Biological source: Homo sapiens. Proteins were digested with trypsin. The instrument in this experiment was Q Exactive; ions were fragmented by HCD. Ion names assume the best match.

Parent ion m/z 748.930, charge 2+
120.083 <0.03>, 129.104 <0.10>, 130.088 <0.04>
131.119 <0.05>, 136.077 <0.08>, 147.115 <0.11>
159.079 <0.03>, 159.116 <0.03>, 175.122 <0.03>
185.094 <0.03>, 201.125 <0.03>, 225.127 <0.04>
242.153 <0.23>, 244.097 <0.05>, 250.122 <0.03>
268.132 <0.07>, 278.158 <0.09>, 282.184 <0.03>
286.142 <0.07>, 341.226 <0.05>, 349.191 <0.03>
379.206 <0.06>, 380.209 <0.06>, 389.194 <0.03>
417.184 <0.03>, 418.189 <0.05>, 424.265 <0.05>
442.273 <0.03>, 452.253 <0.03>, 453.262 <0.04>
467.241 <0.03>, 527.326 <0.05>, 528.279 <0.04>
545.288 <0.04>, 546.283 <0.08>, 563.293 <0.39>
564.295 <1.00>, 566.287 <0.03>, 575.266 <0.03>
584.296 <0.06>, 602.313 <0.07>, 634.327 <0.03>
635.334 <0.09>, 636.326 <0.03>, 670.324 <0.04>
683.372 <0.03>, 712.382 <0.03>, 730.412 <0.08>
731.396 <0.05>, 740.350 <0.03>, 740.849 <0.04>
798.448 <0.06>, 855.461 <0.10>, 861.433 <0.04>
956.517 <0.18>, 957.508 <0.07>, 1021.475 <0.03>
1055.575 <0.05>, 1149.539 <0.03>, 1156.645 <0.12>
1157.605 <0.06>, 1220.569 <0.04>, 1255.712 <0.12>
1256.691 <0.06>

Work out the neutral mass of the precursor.
1495.845 Da; that is (m/z − 1.00728) times 2.

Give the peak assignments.
129.104 -> y1-H2O+; 130.088 -> y1-NH3+; 147.115 -> y1+; 225.127 -> b2-NH3+; 242.153 -> b2+; 341.226 -> b3+; 424.265 -> b4-H2O+; 442.273 -> b4+; 527.326 -> y5+; 683.372 -> y7-H2O+; 798.448 -> y8+; 855.461 -> y9+; 956.517 -> y10+; 1055.575 -> y11+; 1156.645 -> y12+; 1255.712 -> y13+

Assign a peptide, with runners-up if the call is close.
IQVTVTGPSSPSPVK (99%)

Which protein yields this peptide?
CD109 antigen (CD109, Q6YHK3), residues 1205 to 1219.

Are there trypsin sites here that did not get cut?
Missed sites: 0.

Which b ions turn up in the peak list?
b2, b3 and b4.